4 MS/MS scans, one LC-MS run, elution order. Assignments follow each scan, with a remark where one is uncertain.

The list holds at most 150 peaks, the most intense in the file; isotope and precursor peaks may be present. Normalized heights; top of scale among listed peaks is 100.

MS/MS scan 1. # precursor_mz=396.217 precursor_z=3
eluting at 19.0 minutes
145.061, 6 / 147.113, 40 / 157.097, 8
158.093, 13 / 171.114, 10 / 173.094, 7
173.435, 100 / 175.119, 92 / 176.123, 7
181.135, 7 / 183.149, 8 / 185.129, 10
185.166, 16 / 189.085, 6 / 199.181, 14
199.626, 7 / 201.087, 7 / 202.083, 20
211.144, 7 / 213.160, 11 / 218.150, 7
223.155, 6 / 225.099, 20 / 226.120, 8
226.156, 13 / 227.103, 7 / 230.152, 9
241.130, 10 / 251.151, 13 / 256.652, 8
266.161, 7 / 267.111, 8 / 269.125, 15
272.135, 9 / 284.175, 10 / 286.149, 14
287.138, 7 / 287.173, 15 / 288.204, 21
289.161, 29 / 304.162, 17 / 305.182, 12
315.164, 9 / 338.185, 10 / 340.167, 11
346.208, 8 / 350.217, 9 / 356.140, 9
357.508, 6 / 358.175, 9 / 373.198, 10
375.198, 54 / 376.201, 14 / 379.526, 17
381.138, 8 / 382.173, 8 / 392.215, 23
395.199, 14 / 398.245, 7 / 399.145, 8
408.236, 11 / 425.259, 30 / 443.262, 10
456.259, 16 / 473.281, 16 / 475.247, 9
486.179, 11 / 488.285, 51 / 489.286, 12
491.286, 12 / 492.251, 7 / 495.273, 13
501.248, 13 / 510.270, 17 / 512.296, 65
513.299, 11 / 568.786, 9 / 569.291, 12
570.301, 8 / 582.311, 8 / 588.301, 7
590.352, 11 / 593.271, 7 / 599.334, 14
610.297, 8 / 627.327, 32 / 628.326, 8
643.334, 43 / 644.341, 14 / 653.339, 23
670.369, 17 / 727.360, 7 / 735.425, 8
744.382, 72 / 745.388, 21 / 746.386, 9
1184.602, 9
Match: KSGGITMSHLR
Match probability: 0.99
PTMs: none | Share of listed intensity explained: 32% | Backbone bonds with an ion: 6 of 10
Assignments:
175.119: y(1)
744.382: y(6)
512.296: y(4)
643.334: y(5)
425.259: y(3)
745.388: y(6) 13C
288.204: y(2)
202.083: int SGG
644.341: y(5) 13C
158.093: y(1)-17
495.273: y(4)-17
513.299: y(4) 13C
408.236: y(3)-17
338.185: b(7)^2
443.262: b(5)
746.386: y(6) 13C2
356.140: int MSH
315.164: int SGGI
256.652: y(4)^2
727.360: y(6)-17
176.123: y(1) 13C

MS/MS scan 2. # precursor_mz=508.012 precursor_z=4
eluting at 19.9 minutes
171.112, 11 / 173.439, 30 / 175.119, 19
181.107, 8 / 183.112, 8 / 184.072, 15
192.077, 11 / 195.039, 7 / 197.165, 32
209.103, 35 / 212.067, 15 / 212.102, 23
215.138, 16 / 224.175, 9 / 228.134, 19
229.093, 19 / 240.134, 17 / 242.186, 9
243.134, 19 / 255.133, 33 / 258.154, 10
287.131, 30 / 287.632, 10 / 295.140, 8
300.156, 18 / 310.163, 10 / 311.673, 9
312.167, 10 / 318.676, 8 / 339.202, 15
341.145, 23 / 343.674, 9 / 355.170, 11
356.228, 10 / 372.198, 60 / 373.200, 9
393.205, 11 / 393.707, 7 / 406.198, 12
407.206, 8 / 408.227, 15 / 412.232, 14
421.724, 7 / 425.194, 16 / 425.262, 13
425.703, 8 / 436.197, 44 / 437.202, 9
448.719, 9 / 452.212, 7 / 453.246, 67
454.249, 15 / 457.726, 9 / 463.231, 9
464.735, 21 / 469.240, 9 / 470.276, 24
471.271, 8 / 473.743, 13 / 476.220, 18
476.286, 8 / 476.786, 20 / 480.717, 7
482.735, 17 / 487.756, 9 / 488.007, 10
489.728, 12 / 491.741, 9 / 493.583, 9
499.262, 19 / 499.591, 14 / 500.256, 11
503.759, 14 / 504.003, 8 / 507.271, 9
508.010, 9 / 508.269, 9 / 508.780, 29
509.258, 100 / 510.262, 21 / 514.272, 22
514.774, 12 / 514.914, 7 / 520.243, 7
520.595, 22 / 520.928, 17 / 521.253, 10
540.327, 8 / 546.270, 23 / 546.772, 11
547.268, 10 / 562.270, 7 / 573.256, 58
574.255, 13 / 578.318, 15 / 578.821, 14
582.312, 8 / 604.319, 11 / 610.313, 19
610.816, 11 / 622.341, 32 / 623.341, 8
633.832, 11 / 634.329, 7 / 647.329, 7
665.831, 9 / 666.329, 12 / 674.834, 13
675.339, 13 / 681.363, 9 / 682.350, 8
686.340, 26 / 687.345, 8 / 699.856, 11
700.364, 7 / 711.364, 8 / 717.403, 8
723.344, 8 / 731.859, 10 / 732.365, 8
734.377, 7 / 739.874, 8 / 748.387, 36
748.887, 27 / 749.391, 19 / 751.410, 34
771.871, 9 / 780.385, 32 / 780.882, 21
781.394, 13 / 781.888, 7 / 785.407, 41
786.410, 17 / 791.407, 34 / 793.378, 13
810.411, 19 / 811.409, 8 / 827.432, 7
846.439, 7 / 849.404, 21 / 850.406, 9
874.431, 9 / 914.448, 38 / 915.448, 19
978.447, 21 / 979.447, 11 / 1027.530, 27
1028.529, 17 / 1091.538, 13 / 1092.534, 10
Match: KINNPNEKLEYLHNM[Oxidation]R
Match probability: 0.99
PTMs: oxidation on M15 | Share of listed intensity explained: 61% | Backbone bonds with an ion: 13 of 15
Assignments:
509.258: y(4)-64
453.246: b(4)-17
372.198: y(3)-64
573.256: y(4)
436.197: y(3)
785.407: y(6)-64
914.448: y(7)-64
748.387: y(12)-64^2
255.133: y(4)-64^2
622.341: y(5)-64
780.385: y(12)^2
287.131: y(4)^2
1027.530: y(8)-64
748.887: y(12)-64^2 13C
686.340: y(5)
470.276: b(4)
341.145: int PNE
546.270: y(8)^2
520.595: y(12)^3
514.272: y(8)-64^2
510.262: y(4)-64 13C
780.882: y(12)^2 13C
849.404: y(6)
978.447: y(7)
810.411: b(7)
915.448: y(7)-64 13C
175.119: y(1)
610.313: y(9)^2
749.391: y(12)-64^2 13C2
520.928: y(12)^3 13C
786.410: y(6)-64 13C
1028.529: y(8)-64 13C
454.249: b(4)-17 13C
578.318: y(9)-64^2
339.202: b(3)-17
503.759: prec-17^4
578.821: y(9)-64^2 13C
1091.538: y(8)
674.834: y(10)^2
793.378: b(7)-17
675.339: y(10)^2 13C
574.255: y(4) 13C
406.198: int LEY
489.728: y(7)^2
514.774: y(8)-64^2 13C
666.329: y(10)-17^2
546.772: y(8)^2 13C
699.856: y(11)-64^2
979.447: y(7) 13C
610.816: y(9)^2 13C
356.228: b(3)
287.632: y(4)^2 13C
1092.534: y(8) 13C
731.859: y(11)^2
258.154: y(2)-64
681.363: b(6)
242.186: b(2)
771.871: y(12)-17^2
457.726: y(7)-64^2
508.010: prec^4
343.674: y(5)^2
469.240: int PNEK
224.175: b(2)-18
437.202: y(3) 13C
850.406: y(6) 13C
373.200: y(3)-64 13C
665.831: y(10)-18^2
311.673: y(5)-64^2
582.312: b(10)-17^2
711.364: int PNEKLE
623.341: y(5)-64 13C
732.365: y(11)^2 13C
811.409: b(7) 13C
723.344: y(11)-17^2
687.345: y(5) 13C
700.364: y(11)-64^2 13C
480.717: y(7)-18^2

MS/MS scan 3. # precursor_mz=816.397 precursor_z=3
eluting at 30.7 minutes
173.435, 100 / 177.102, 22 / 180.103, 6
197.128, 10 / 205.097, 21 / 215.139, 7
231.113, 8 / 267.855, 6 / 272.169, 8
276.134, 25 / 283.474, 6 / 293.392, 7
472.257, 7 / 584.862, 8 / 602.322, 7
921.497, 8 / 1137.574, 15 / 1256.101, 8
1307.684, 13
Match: GFALM[Oxidation]DDSSSIGLTDEEFQIKK
Match probability: 0.60
Other candidates: another sequence or form, 0.40
Assignments:
276.134: b(3)
177.102: a(2)
205.097: b(2)
1137.574: y(9)
1307.684: y(11)
921.497: y(7)
472.257: b(5)-64

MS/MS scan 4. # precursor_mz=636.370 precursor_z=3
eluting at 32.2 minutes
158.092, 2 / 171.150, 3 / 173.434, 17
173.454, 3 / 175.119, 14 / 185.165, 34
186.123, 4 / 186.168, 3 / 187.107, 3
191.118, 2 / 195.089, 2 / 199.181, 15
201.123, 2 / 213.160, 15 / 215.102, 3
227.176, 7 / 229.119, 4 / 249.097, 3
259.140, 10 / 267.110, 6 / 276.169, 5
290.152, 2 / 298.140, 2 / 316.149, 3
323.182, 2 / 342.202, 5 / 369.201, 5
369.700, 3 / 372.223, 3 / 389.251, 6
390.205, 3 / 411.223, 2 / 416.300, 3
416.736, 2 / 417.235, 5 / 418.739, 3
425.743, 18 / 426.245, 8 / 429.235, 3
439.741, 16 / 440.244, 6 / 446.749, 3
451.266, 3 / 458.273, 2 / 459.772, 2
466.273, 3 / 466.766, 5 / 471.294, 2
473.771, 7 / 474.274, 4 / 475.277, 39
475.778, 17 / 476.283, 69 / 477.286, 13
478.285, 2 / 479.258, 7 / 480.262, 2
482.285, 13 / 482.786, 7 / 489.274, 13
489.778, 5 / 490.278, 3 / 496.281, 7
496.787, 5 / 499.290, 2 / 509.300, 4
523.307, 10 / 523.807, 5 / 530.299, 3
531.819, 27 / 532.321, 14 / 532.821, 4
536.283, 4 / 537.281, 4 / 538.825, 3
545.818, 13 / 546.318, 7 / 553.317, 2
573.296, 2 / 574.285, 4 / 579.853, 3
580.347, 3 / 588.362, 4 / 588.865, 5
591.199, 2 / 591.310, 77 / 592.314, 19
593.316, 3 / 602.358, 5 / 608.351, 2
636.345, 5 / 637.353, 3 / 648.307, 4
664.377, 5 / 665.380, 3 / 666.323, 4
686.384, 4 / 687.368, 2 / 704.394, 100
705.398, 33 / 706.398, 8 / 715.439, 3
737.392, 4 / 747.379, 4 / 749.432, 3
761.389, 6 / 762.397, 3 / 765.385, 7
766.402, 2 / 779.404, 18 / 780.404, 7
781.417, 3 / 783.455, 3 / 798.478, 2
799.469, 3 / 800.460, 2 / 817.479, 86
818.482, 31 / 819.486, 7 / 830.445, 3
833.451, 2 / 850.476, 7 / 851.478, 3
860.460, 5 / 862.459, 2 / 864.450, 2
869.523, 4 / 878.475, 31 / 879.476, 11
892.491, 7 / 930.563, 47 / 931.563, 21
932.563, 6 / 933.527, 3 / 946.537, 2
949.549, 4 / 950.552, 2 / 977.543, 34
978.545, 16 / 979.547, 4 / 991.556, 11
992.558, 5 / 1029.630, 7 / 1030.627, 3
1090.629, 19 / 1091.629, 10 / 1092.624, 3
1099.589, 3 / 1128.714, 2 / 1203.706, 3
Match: LVEHGKDVVILLDSITR
Match probability: 0.99
PTMs: none | Share of listed intensity explained: 72% | Backbone bonds with an ion: 15 of 16
Assignments:
704.394: y(6)
817.479: y(7)
591.310: y(5)
476.283: y(4)
930.563: y(8)
977.543: b(9)
185.165: a(2)
705.398: y(6) 13C
818.482: y(7) 13C
878.475: b(8)
931.563: y(8) 13C
592.314: y(5) 13C
1090.629: b(10)
779.404: b(7)
978.545: b(9) 13C
439.741: b(8)^2
213.160: b(2)
199.181: int IL-28
175.119: y(1)
489.274: b(9)^2
477.286: y(4) 13C
545.818: b(10)^2
879.476: b(8) 13C
1091.629: b(10) 13C
259.140: y(2)-17
706.398: y(6) 13C2
1029.630: y(9)
227.176: int IL
780.404: b(7) 13C
479.258: b(4)
546.318: b(10)^2 13C
850.476: a(8)
819.486: y(7) 13C2
440.244: b(8)^2 13C
761.389: b(7)-18
267.110: int EH
389.251: y(3)
932.563: y(8) 13C2
664.377: b(6)
489.778: b(9)^2 13C
276.169: y(2)
602.358: b(11)^2
860.460: b(8)-18
342.202: b(3)
536.283: b(5)
979.547: b(9) 13C2
186.123: y(3)-18^2
574.285: y(5)-17
686.384: y(6)-18
949.549: a(9)
229.119: int VE
762.397: b(7)-18 13C
593.316: y(5) 13C2
1092.624: b(10) 13C2
316.149: int LDS
783.455: y(14)^2
851.478: a(8) 13C
1203.706: b(11)
665.380: b(6) 13C
249.097: int EH-18
390.205: b(7)^2
799.469: y(7)-18
187.107: int DV-28
451.266: a(4)
1030.627: y(9) 13C
490.278: b(9)^2 13C2
215.102: int DV
429.235: int LLDS
372.223: y(3)-17
186.168: a(2) 13C
573.296: y(5)-18
687.368: y(6)-17
201.123: int SI
298.140: int LDS-18
158.092: y(1)-17
458.273: y(4)-18
323.182: int HGK
480.262: b(4) 13C
478.285: y(4) 13C2
950.552: a(9) 13C
195.089: int HG

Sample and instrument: Source species: Clostridioides difficile 630. Cleavage enzyme: trypsin. The peptide ions were fragmented by HCD; the mass spectrometer was Orbitrap Fusion.